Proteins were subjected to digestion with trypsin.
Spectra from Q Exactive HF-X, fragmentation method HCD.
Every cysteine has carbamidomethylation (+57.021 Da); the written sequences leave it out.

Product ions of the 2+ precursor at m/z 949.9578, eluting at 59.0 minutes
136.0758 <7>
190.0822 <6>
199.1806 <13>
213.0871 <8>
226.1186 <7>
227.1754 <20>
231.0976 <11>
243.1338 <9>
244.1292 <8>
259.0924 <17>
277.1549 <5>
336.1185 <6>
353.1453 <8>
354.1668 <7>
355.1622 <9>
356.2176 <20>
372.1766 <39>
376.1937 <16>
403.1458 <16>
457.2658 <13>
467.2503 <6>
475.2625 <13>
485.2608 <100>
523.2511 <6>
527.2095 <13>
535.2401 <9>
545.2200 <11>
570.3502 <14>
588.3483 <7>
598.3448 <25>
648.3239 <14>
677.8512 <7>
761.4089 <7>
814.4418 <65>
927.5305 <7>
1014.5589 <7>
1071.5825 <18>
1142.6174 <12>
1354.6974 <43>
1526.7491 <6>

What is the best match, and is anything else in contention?
AATEGDPDAGSIPEIVSNR - 99%

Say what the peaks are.
226.1186: b3-18, 244.1292: b3, 355.1622: b4-18, 376.1937: y3, 403.1458: internal-TEGD, 475.2625: y4, 527.2095: b6-18, 545.2200: b6, 588.3483: y5, 677.8512: y13^2, 814.4418: y7, 927.5305: y8, 1014.5589: y9, 1071.5825: y10, 1142.6174: y11, 1354.6974: y13, 1526.7491: y15

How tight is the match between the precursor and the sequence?
Calc. m/z 949.9582, error -0.4 ppm.

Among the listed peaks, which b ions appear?
b3 and b6.